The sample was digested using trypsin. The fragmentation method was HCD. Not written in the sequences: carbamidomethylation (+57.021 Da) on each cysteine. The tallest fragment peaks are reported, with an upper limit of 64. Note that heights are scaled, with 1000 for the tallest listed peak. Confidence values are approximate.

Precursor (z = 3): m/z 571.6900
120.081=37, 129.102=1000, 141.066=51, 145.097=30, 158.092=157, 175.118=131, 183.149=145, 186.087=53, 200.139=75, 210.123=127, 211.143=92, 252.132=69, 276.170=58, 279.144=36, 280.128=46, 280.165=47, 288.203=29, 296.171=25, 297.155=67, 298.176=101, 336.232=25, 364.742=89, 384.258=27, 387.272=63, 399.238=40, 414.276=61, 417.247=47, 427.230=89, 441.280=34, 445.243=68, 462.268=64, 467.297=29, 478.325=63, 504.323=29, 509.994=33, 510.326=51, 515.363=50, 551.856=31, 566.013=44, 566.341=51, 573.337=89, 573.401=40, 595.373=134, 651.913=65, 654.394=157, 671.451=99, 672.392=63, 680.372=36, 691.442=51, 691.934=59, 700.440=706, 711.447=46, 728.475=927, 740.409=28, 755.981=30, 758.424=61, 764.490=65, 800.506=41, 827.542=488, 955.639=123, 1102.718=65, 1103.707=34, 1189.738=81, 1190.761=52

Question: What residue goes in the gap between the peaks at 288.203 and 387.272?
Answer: The gap comes to 99.069. The residue that fits is valine (V), residue mass 99.068.

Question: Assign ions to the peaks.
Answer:
m/z 120.081: immonium F
m/z 158.092: a2
m/z 175.118: y1
m/z 183.149: int(PL-28)
m/z 186.087: b2
m/z 200.139: int(AK)
m/z 211.143: int(PL)
m/z 276.170: int(FK)
m/z 280.165: int(PLS-18)
m/z 288.203: y2
m/z 296.171: b3-18
m/z 297.155: b3-17
m/z 298.176: int(PLS)
m/z 336.232: y6^2
m/z 364.742: y7^2
m/z 384.258: int(KVGV)
m/z 387.272: y3
m/z 414.276: y8^2
m/z 445.243: int(PLSF)
m/z 462.268: int(SFKV)
m/z 467.297: y13^3
m/z 478.325: y9^2
m/z 509.994: y14^3
m/z 510.326: y14^3 M+1
m/z 515.363: y4
m/z 551.856: y10^2
m/z 566.013: precursor-17^3
m/z 573.337: int(PLSFK)
m/z 595.373: y11^2
m/z 651.913: y12^2
m/z 671.451: y6
m/z 691.442: y13-18^2
m/z 691.934: y13-17^2
m/z 700.440: y13^2
m/z 711.447: y7-17
m/z 728.475: y7
m/z 740.409: b7-18
m/z 755.981: y14-17^2
m/z 758.424: b7
m/z 764.490: y14^2
m/z 827.542: y8
m/z 955.639: y9
m/z 1102.718: y10
m/z 1189.738: y11

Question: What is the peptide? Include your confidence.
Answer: NAKPLSFKVGVGKVIR (confidence 99%)